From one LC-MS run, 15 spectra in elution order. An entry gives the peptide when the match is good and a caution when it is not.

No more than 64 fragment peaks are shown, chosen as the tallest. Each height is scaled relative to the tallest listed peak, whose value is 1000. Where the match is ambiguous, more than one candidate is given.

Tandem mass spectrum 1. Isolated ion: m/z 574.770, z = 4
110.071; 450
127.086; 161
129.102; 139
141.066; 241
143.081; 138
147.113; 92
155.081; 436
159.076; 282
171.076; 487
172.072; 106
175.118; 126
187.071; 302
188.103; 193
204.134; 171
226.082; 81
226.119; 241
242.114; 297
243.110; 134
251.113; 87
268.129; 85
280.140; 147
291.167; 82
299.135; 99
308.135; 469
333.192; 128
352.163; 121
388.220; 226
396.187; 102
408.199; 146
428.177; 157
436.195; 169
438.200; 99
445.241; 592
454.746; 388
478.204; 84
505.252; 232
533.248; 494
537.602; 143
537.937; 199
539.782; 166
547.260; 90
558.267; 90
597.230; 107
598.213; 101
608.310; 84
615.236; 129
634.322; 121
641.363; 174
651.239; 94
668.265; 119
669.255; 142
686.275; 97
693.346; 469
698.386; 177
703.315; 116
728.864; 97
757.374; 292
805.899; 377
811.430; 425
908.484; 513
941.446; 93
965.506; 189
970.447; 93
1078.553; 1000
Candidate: GENGSP[Oxidation]GAPGAP[Oxidation]GHP[Oxidation]GPP[Oxidation]GPVGPSGK (confidence 70%); or something unlisted (confidence 30%)
Precursor neutral mass: 2295.051 Da
Explained peaks:
* 110.071 = Imm-H
* 127.086 = internal-PG-CO
* 129.102 = y1-H2O
* 143.081 = internal-P[Oxidation]G-CO
* 147.113 = y1
* 155.081 = internal-PG
* 159.076 = a2
* 171.076 = internal-P[Oxidation]G
* 172.072 = internal-NG
* 187.071 = b2
* 204.134 = y2
* 226.119 = internal-GAP
* 242.114 = internal-P[Oxidation]GA
* 251.113 = internal-HP[Oxidation]
* 268.129 = internal-P[Oxidation]GP
* 291.167 = y3
* 299.135 = internal-GAP[Oxidation]G
* 308.135 = internal-P[Oxidation]GH
* 388.220 = y4
* 396.187 = internal-P[Oxidation]GAPG
* 438.200 = internal-P[Oxidation]GPP[Oxidation]G
* 445.241 = y5
* 454.746 = y10^2
* 478.204 = internal-P[Oxidation]GHP[Oxidation]G
* 505.252 = y17^3
* 533.248 = internal-PGAP[Oxidation]GH
* 537.602 = y18^3
* 537.937 = y18^3+i
* 539.782 = y12^2
* 597.230 = b7-H2O
* 598.213 = b7-NH3
* 608.310 = y13^2
* 615.236 = b7
* 641.363 = y7
* 668.265 = b8-H2O
* 669.255 = b8-NH3
* 686.275 = b8
* 693.346 = y15^2
* 698.386 = y8
* 728.864 = y16^2
* 757.374 = y17^2
* 805.899 = y18^2
* 811.430 = y9
* 908.484 = y10
* 965.506 = y11
* 1078.553 = y12

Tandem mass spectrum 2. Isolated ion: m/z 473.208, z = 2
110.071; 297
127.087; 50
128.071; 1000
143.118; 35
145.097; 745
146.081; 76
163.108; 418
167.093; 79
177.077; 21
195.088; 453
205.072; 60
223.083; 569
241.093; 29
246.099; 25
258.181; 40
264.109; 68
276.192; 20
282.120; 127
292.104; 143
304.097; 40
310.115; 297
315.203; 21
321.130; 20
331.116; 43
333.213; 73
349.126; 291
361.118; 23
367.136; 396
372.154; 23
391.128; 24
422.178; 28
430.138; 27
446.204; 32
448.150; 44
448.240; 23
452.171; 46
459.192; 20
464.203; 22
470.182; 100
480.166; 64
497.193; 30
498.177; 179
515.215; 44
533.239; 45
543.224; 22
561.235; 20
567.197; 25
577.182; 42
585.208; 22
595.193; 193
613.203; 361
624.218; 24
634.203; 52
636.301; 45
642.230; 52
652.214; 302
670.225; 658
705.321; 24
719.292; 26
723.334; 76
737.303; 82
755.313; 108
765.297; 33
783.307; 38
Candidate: not identified
Precursor neutral mass: 944.401 Da

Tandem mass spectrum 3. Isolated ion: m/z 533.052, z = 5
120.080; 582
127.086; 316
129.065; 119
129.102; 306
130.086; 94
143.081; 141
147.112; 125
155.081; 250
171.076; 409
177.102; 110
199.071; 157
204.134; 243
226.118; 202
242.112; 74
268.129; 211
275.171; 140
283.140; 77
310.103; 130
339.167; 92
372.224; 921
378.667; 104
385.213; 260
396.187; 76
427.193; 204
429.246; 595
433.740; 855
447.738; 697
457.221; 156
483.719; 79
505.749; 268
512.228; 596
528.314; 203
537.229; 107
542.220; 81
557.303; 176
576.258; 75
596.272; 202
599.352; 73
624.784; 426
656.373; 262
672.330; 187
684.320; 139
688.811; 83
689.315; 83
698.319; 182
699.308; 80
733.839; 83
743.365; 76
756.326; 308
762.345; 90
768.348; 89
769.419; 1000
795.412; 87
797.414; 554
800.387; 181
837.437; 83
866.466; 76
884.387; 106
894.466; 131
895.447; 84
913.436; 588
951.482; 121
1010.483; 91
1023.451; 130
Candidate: GAP[Oxidation]GDRGEAGPP[Oxidation]GPAGFAGPP[Oxidation]GADGQPGAK (confidence 60%); or something unlisted (confidence 40%)
Precursor neutral mass: 2660.224 Da
Explained peaks:
* 120.080 = Imm-F
* 129.065 = b2
* 129.102 = y1-H2O
* 130.086 = y1-NH3
* 147.112 = y1
* 226.118 = internal-AGP
* 242.112 = b3
* 268.129 = internal-GPP[Oxidation]
* 275.171 = y3
* 283.140 = internal-GQP
* 339.167 = internal-AGPP[Oxidation]
* 372.224 = y4
* 378.667 = b8^2
* 396.187 = internal-P[Oxidation]GPAG
* 457.221 = y10^2
* 505.749 = y11^2
* 542.220 = internal-P[Oxidation]GADGQ
* 557.303 = y6
* 576.258 = b13^2
* 624.784 = b14^2
* 672.330 = y7
* 688.811 = b16^2
* 689.315 = b16^2+i
* 743.365 = y8
* 756.326 = b8
* 762.345 = b17^2
* 800.387 = y9
* 884.387 = b10
* 913.436 = y10
* 1010.483 = y11

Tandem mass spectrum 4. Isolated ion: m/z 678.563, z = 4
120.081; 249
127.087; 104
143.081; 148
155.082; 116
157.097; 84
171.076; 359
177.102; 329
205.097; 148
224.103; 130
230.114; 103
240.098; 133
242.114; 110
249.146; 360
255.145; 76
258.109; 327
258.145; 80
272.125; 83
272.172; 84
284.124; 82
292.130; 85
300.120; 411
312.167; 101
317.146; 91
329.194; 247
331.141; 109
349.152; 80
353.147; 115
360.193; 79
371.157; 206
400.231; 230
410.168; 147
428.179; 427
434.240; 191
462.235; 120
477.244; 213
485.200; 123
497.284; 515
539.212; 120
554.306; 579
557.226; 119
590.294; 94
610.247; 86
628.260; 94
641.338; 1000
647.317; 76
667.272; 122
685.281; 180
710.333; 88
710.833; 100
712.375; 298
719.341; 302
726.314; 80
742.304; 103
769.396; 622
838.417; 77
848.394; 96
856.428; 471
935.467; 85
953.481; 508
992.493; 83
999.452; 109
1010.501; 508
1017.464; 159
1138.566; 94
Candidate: GFSGLQGP[Oxidation]P[Oxidation]GSP[Oxidation]GSP[Oxidation]GEQGPSGASGPAGPR (confidence 70%); or something unlisted (confidence 30%)
Precursor neutral mass: 2710.223 Da
Explained peaks:
* 120.081 = Imm-F
* 127.087 = internal-GP-CO
* 143.081 = internal-GP[Oxidation]-CO
* 155.082 = internal-GP
* 171.076 = internal-GP[Oxidation]
* 177.102 = a2
* 205.097 = b2
* 224.103 = internal-GPS-H2O
* 230.114 = internal-EQ-CO
* 240.098 = internal-EQ-H2O
* 242.114 = internal-GPS
* 249.146 = y5^2
* 255.145 = y2-NH3
* 258.109 = internal-EQ
* 258.145 = internal-SGL
* 272.172 = y2
* 284.124 = internal-GP[Oxidation]P[Oxidation]
* 292.130 = b3
* 300.120 = internal-P[Oxidation]GE
* 312.167 = y3-NH3
* 329.194 = y3
* 331.141 = b4-H2O
* 349.152 = b4
* 371.157 = internal-P[Oxidation]P[Oxidation]GS
* 400.231 = y4
* 428.179 = internal-P[Oxidation]GEQ
* 434.240 = a5
* 462.235 = b5
* 477.244 = y11^2
* 485.200 = internal-P[Oxidation]GEQG
* 497.284 = y5
* 554.306 = y6
* 590.294 = b6
* 641.338 = y7
* 647.317 = b7
* 710.333 = y16-H2O^2
* 710.833 = y16-NH3^2
* 712.375 = y8
* 719.341 = y16^2
* 769.396 = y9
* 838.417 = y10-H2O
* 856.428 = y10
* 935.467 = y11-H2O
* 953.481 = y11
* 992.493 = y12-H2O
* 999.452 = b11-H2O
* 1010.501 = y12
* 1017.464 = b11
* 1138.566 = y13

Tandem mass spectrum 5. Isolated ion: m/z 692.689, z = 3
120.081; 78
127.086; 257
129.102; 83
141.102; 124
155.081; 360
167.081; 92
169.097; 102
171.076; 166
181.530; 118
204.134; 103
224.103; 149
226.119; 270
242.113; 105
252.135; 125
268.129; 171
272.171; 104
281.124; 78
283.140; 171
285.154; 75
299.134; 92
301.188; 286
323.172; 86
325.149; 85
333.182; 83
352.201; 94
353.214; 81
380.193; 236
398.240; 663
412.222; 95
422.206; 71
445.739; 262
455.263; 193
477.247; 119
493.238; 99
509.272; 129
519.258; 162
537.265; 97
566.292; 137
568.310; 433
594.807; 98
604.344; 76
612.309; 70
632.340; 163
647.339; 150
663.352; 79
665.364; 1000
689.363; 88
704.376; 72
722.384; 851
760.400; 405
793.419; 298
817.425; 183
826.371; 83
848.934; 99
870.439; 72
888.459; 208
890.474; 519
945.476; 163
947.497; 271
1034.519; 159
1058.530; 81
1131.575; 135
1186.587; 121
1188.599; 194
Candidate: AGPPGPP[Oxidation]GLQGPSGPAGPP[Oxidation]GPPGK (confidence 70%); or something unlisted (confidence 30%)
Precursor neutral mass: 2075.045 Da
Explained peaks:
* 127.086 = internal-GP-CO
* 129.102 = y1-H2O
* 141.102 = internal-PA-CO
* 155.081 = internal-GP
* 169.097 = internal-PA
* 171.076 = internal-P[Oxidation]G
* 204.134 = y2
* 224.103 = internal-GPS-H2O
* 226.119 = b3
* 242.113 = internal-GPS
* 252.135 = internal-GPP
* 268.129 = internal-GPP[Oxidation]
* 283.140 = internal-QGP
* 299.134 = internal-GPSG
* 301.188 = y3
* 323.172 = b4
* 325.149 = internal-GPP[Oxidation]G
* 333.182 = y7^2
* 352.201 = a5
* 380.193 = b5
* 398.240 = y4
* 412.222 = internal-P[Oxidation]GLQ
* 422.206 = internal-PGPP[Oxidation]G
* 445.739 = y10^2
* 455.263 = y5
* 477.247 = b6
* 493.238 = internal-PAGPP[Oxidation]G
* 509.272 = internal-PP[Oxidation]GLQ
* 519.258 = internal-PPGPP[Oxidation]G
* 566.292 = y13^2
* 568.310 = y6
* 594.807 = y14^2
* 665.364 = y7
* 722.384 = y8
* 760.400 = b9
* 793.419 = y9
* 848.934 = y19^2
* 870.439 = b10-H2O
* 888.459 = b10
* 890.474 = y10
* 945.476 = b11
* 947.497 = y11
* 1034.519 = y12
* 1131.575 = y13
* 1186.587 = b14
* 1188.599 = y14

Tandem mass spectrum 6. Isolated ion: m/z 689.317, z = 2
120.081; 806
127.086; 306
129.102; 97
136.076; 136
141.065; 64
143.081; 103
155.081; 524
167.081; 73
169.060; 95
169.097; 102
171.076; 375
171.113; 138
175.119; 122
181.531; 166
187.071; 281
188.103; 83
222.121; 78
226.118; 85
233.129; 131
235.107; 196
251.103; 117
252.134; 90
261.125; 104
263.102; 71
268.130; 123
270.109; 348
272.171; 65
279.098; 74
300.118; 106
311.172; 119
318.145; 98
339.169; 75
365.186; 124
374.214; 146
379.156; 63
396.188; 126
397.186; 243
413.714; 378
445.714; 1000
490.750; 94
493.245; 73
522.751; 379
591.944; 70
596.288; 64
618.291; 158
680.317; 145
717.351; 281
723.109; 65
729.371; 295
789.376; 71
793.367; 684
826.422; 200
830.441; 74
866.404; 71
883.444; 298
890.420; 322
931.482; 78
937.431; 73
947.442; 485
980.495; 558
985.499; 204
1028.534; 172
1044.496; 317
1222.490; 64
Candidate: EGFPGPP[Oxidation]GFM[Oxidation]GPR (confidence 70%); or something unlisted (confidence 30%)
Precursor neutral mass: 1376.619 Da
Explained peaks:
* 120.081 = Imm-F
* 169.060 = b2-H2O
* 175.119 = y1
* 187.071 = b2
* 252.134 = internal-PGP
* 268.130 = internal-GPP[Oxidation]
* 272.171 = y2
* 318.145 = internal-P[Oxidation]GF
* 365.186 = y7-CH4SO^2
* 397.186 = y7^2
* 413.714 = y8-CH4SO^2
* 445.714 = y8^2
* 490.750 = y10-CH4SO^2
* 522.751 = y10^2
* 596.288 = y11^2
* 680.317 = y6
* 729.371 = y7-CH4SO
* 793.367 = y7
* 826.422 = y8-CH4SO
* 883.444 = y9-CH4SO
* 890.420 = y8
* 947.442 = y9
* 980.495 = y10-CH4SO
* 1044.496 = y10

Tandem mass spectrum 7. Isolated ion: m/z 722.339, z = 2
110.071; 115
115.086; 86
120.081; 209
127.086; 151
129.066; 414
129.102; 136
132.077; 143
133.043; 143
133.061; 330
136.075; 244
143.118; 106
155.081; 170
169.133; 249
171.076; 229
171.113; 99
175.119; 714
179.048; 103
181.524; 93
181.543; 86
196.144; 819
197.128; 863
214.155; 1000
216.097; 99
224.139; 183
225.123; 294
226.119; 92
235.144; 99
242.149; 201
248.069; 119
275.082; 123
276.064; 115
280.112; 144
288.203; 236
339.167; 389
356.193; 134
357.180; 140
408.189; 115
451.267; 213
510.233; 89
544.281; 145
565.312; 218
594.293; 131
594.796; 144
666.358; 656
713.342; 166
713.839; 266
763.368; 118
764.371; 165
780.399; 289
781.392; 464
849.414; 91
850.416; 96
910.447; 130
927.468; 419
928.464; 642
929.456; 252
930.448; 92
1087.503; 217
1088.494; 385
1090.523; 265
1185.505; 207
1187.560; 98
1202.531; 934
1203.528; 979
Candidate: QIN[Deamidated]C[Carbamidomethyl]FNTNYLR (confidence 60%); or QINC[Carbamidomethyl]FN[Deamidated]TNYLR (confidence 35%)
Precursor neutral mass: 1442.663 Da
Explained peaks for the leading candidate:
* 120.081 = Imm-F
* 133.043 = Imm-C(cam)
* 136.075 = Imm-Y
* 175.119 = y1
* 214.155 = a2
* 216.097 = internal-NT
* 224.139 = b2-H2O
* 225.123 = b2-NH3
* 242.149 = b2
* 248.069 = internal-N[Deamidated]C[Carbamidomethyl]-CO
* 276.064 = internal-N[Deamidated]C[Carbamidomethyl]
* 288.203 = y2
* 339.167 = b3-H2O
* 357.180 = b3
* 451.267 = y3
* 565.312 = y4
* 666.358 = y5
* 713.342 = prec-H2O^2
* 713.839 = prec-H2O^2+i
* 763.368 = y6-NH3
* 780.399 = y6
* 910.447 = y7-NH3
* 927.468 = y7
* 1087.503 = y8
* 1185.505 = y9-NH3
* 1202.531 = y9
* 1203.528 = y9+i

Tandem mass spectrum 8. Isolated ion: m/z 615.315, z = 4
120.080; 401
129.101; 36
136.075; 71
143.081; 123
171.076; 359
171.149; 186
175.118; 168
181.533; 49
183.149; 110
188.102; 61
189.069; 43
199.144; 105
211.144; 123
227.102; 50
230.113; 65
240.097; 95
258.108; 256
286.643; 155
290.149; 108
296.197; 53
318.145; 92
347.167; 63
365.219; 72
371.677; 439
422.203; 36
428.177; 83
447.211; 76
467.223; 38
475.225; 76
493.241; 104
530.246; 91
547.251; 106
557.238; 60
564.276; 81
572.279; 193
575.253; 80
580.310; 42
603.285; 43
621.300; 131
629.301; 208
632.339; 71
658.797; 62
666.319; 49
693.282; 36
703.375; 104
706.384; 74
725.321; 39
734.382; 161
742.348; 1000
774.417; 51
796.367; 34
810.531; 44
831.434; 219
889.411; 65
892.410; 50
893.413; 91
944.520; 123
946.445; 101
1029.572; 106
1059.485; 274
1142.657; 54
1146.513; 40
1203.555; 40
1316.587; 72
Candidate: VVPLP[Oxidation]GPPGAAGLP[Oxidation]GSP[Oxidation]GFP[Oxidation]GPQGDR (confidence 35%); or VVPLPGPP[Oxidation]GAAGLP[Oxidation]GSP[Oxidation]GFP[Oxidation]GPQGDR (confidence 35%); or something unlisted (confidence 30%)
Precursor neutral mass: 2457.231 Da
Explained peaks for the leading candidate:
* 120.080 = Imm-F
* 143.081 = internal-AA
* 171.076 = internal-P[Oxidation]G
* 171.149 = a2
* 175.118 = y1
* 183.149 = internal-PL-CO
* 199.144 = b2
* 211.144 = internal-PL
* 240.097 = internal-P[Oxidation]GS-H2O
* 258.108 = internal-P[Oxidation]GS
* 286.643 = y5^2
* 290.149 = y2
* 296.197 = b3
* 318.145 = internal-P[Oxidation]GF
* 347.167 = y3
* 371.677 = y7^2
* 422.203 = internal-P[Oxidation]GPPG
* 428.177 = internal-P[Oxidation]GSP[Oxidation]G
* 475.225 = y4
* 493.241 = internal-P[Oxidation]GPPGA
* 530.246 = y10^2
* 572.279 = y5
* 629.301 = y6
* 658.797 = y13^2
* 725.321 = y7-NH3
* 742.348 = y7
* 889.411 = y8
* 946.445 = y9
* 1029.572 = b12
* 1059.485 = y10
* 1142.657 = b13
* 1146.513 = y11
* 1316.587 = y13

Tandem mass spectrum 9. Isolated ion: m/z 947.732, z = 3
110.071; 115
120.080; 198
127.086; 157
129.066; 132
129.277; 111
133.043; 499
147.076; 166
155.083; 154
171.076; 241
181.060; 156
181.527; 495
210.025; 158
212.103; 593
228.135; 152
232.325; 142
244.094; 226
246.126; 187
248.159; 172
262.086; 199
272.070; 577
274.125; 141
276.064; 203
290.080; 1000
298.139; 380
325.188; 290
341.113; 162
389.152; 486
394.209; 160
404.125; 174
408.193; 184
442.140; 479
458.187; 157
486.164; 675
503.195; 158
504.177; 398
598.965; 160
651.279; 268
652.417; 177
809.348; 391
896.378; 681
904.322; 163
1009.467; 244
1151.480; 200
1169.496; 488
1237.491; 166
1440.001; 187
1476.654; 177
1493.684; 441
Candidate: [Formyl]-TC[Carbamidomethyl]VDVNEC[Carbamidomethyl]DLNPNIC[Carbamidomethyl]LSGTC[Carbamidomethyl]ENTK (confidence 40%); or something unlisted (confidence 60%)
Precursor neutral mass: 2840.174 Da
Explained peaks:
* 133.043 = Imm-C(cam)
* 212.103 = internal-NP
* 228.135 = internal-LN
* 244.094 = internal-NE
* 246.126 = y4^2
* 248.159 = y2
* 262.086 = a2
* 272.070 = b2-H2O
* 274.125 = internal-IC[Carbamidomethyl]
* 276.064 = internal-C[Carbamidomethyl]D
* 290.080 = b2
* 325.188 = internal-LNP
* 389.152 = b3
* 404.125 = internal-NEC[Carbamidomethyl]
* 458.187 = internal-DVNE
* 486.164 = b4-H2O
* 503.195 = internal-VNEC[Carbamidomethyl]
* 504.177 = b4
* 651.279 = y5
* 809.348 = y7
* 896.378 = y8
* 1009.467 = y9
* 1151.480 = y10-H2O
* 1169.496 = y10
* 1476.654 = y13-NH3
* 1493.684 = y13

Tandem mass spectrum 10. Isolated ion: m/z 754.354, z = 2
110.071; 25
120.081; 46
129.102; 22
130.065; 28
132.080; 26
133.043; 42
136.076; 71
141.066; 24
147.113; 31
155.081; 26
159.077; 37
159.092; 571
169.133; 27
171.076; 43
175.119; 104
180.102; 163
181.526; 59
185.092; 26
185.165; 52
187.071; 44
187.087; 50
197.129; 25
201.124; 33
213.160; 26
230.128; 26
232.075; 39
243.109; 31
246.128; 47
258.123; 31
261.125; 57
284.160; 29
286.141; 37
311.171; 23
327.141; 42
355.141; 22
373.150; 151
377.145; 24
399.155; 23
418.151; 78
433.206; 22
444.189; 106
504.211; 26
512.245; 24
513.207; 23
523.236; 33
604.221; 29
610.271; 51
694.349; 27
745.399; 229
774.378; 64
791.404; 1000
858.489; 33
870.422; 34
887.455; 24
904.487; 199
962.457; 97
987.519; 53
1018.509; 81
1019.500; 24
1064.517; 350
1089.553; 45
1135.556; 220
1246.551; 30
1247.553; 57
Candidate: GEWAC[Carbamidomethyl]IPYS[Formyl]QLR (confidence 85%); or something unlisted (confidence 15%)
Molecular formula: C67H98N18O20S
Cleavages seen: 7 of 11
Precursor neutral mass: 1506.693 Da
Residues whose order the peaks leave open: G1-E2, Y8-L11
Explained peaks:
* 133.043 = Imm-C(cam)
* 136.076 = Imm-Y
* 159.077 = a2
* 159.092 = Imm-W
* 175.119 = y1
* 187.071 = b2
* 230.128 = internal-WA-CO
* 232.075 = internal-AC[Carbamidomethyl]
* 258.123 = internal-WA
* 261.125 = internal-PY
* 355.141 = b3-H2O
* 373.150 = b3
* 418.151 = internal-WAC[Carbamidomethyl]
* 444.189 = b4
* 504.211 = internal-PYS[Formyl]Q
* 604.221 = b5
* 694.349 = y5
* 774.378 = y6-NH3
* 791.404 = y6
* 887.455 = y7-NH3
* 904.487 = y7
* 1064.517 = y8
* 1135.556 = y9

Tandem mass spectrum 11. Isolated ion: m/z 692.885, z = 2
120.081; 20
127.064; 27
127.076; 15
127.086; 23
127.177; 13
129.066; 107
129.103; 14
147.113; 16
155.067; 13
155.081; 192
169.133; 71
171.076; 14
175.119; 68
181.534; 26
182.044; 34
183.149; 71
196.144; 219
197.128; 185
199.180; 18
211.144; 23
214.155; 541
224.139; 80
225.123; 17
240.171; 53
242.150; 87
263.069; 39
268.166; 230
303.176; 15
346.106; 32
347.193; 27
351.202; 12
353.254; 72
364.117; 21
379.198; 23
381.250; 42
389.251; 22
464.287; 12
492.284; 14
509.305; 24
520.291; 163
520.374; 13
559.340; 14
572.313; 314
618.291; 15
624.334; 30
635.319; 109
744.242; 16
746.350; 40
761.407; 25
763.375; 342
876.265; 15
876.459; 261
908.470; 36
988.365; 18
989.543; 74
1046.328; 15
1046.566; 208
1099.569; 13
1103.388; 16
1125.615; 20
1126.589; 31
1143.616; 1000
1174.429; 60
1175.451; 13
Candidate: QIPGLIQN[Deamidated]MTIR (confidence 99%)
Molecular formula: C60H105N17O18S
Cleavages seen: 9 of 11
Precursor neutral mass: 1383.755 Da
Residues whose order the peaks leave open: Q1-I2, T10-I11
Explained peaks:
* 127.086 = internal-PG-CO
* 155.081 = internal-PG
* 175.119 = y1
* 183.149 = internal-IP-CO
* 211.144 = internal-IP
* 214.155 = a2
* 224.139 = b2-H2O
* 225.123 = b2-NH3
* 242.150 = b2
* 268.166 = internal-IPG
* 379.198 = b4-NH3
* 381.250 = internal-IPGL
* 389.251 = y3
* 492.284 = b5-NH3
* 509.305 = b5
* 520.291 = y4
* 572.313 = y10^2
* 618.291 = y5-NH3
* 624.334 = internal-PGLIQN[Deamidated]
* 635.319 = y5
* 746.350 = y6-NH3
* 763.375 = y6
* 876.459 = y7
* 989.543 = y8
* 1046.566 = y9
* 1125.615 = y10-H2O
* 1126.589 = y10-NH3
* 1143.616 = y10

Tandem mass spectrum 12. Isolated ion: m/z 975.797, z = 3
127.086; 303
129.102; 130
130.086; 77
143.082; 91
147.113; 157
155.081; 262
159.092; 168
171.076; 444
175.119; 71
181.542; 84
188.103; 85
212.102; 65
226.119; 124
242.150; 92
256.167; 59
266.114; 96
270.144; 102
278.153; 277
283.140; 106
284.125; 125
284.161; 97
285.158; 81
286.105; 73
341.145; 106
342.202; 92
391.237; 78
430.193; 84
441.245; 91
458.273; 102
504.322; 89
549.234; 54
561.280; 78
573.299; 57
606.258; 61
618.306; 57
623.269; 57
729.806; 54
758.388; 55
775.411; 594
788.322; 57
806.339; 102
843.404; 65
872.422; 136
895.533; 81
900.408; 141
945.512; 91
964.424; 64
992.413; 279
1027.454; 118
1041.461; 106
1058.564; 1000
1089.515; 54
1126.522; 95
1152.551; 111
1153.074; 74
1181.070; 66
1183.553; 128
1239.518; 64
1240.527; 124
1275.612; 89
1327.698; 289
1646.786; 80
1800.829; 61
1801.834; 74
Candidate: GPEGPQGPP[Oxidation]GHVGPP[Oxidation]GPDEC[Carbamidomethyl]EILDIIMK (confidence 30%); or something unlisted (confidence 70%)
Precursor neutral mass: 2924.369 Da
Explained peaks:
* 127.086 = a2
* 129.102 = y1-H2O
* 130.086 = y1-NH3
* 147.113 = y1
* 155.081 = b2
* 266.114 = b3-H2O
* 278.153 = y2
* 283.140 = internal-GPQ
* 284.125 = b3
* 341.145 = b4
* 342.202 = internal-ILD
* 391.237 = y3
* 504.322 = y4
* 549.234 = b6-NH3
* 561.280 = internal-PP[Oxidation]GHVG
* 1027.454 = b11
* 1126.522 = b12
* 1183.553 = b13

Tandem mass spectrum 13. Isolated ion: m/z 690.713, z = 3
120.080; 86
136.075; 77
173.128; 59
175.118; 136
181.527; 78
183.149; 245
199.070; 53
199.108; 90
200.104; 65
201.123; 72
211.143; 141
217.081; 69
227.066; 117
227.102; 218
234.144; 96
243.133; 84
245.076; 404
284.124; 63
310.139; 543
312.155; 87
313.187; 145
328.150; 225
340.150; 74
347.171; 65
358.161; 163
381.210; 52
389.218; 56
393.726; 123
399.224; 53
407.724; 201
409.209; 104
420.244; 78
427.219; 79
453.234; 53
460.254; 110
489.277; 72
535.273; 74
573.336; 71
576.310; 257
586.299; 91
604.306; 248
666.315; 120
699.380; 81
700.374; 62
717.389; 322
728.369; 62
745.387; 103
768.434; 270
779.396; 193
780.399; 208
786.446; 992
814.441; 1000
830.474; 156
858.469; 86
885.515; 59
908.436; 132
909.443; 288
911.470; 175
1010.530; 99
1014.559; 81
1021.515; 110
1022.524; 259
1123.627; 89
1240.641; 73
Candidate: IAQFLSGIPET[Formyl]VPLSTVNR (confidence 85%); or something unlisted (confidence 15%)
Molecular formula: C93H152N24O29
Cleavages seen: 11 of 18
Precursor neutral mass: 2069.117 Da
Residues whose order the peaks leave open: I1-Q3, S6-G7, P9-E10, P13-L14, T16-N18
Explained peaks:
* 120.080 = Imm-F
* 175.118 = y1
* 313.187 = b3
* 340.150 = internal-ET[Formyl]V-H2O
* 347.171 = internal-AQF
* 358.161 = internal-ET[Formyl]V
* 389.218 = internal-QFL
* 393.726 = y7^2
* 399.224 = internal-PLST
* 460.254 = b4
* 489.277 = y4
* 573.336 = b5
* 576.310 = y5
* 699.380 = b7-H2O
* 700.374 = b7-NH3
* 717.389 = b7
* 768.434 = y7-H2O
* 786.446 = y7
* 830.474 = b8
* 885.515 = y8
* 1014.559 = y9
* 1240.641 = y11

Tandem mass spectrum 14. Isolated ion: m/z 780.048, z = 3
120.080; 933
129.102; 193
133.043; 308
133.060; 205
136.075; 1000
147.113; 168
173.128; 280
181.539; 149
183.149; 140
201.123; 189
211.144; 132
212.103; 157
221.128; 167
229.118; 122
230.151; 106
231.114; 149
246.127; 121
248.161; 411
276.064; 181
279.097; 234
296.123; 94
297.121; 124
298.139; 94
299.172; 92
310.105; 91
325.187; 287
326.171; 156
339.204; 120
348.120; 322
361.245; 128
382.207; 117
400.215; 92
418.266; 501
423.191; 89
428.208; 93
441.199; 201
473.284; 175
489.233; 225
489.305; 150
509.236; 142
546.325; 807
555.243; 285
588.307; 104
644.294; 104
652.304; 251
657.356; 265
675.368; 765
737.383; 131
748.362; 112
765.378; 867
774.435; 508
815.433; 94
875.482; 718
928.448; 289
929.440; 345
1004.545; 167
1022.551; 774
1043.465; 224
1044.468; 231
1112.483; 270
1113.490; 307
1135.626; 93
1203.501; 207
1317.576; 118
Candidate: NPLS[Formyl]DPLYDC[Carbamidomethyl]IFTVEGAGLTK (confidence 85%); or something unlisted (confidence 15%)
Molecular formula: C104H160N24O35S
Cleavages seen: 17 of 20
Precursor neutral mass: 2337.122 Da
Residues whose order the peaks leave open: N1-P2, S4-D5, P6-L7
Explained peaks:
* 120.080 = Imm-F
* 129.102 = y1-H2O
* 133.043 = Imm-C(cam)
* 136.075 = Imm-Y
* 147.113 = y1
* 183.149 = internal-PL-CO
* 201.123 = y4-NH3^2
* 211.144 = internal-PL
* 212.103 = b2
* 229.118 = internal-LS[Formyl]
* 230.151 = y2-H2O
* 248.161 = y2
* 276.064 = internal-DC[Carbamidomethyl]
* 279.097 = internal-YD
* 299.172 = internal-GAGL
* 325.187 = b3
* 326.171 = internal-PLS[Formyl]
* 361.245 = y3
* 418.266 = y4
* 423.191 = b4-NH3
* 441.199 = internal-PLS[Formyl]D
* 489.233 = internal-DPLY
* 489.305 = y5
* 546.325 = y6
* 555.243 = b5
* 657.356 = y7-H2O
* 675.368 = y7
* 737.383 = a7
* 765.378 = b7
* 774.435 = y8
* 875.482 = y9
* 928.448 = b8
* 1004.545 = y10-H2O
* 1022.551 = y10
* 1043.465 = b9
* 1044.468 = b9+i
* 1135.626 = y11
* 1203.501 = b10

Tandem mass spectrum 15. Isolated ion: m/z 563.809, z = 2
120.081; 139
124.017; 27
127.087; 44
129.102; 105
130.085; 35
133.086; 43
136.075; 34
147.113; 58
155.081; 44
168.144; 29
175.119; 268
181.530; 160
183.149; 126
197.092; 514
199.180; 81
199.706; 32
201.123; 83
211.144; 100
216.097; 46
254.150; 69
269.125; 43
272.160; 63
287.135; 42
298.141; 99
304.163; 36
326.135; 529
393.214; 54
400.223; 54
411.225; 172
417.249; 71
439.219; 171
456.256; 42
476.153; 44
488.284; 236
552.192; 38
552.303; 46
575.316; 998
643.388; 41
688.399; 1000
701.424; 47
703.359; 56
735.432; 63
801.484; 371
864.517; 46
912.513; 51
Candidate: VN[Ammonia-loss]EILSALER (confidence 75%); or something unlisted (confidence 25%)
Precursor neutral mass: 1125.603 Da
Explained peaks:
* 175.119 = y1
* 197.092 = b2
* 201.123 = internal-LS
* 254.150 = internal-LSA-H2O
* 272.160 = internal-LSA
* 287.135 = y2-NH3
* 298.141 = a3
* 304.163 = y2
* 326.135 = b3
* 400.223 = y3-NH3
* 411.225 = a4
* 417.249 = y3
* 439.219 = b4
* 488.284 = y4
* 552.303 = b5
* 575.316 = y5
* 688.399 = y6
* 801.484 = y7
* 912.513 = y8-H2O

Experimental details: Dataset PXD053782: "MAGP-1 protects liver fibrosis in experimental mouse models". The sample is from Mus musculus. Sample conditions: material: liver extracellular matrix scaffold; genotype: wild type (Mfap2+/+ littermate); treatment: carbon tetrachloride (CCl4) injection; time: 8 weeks of CCl4; extract: decellularized insoluble matrix, in-solution digest. Digest: trypsin. Setup: LTQ Orbitrap Elite, HCD.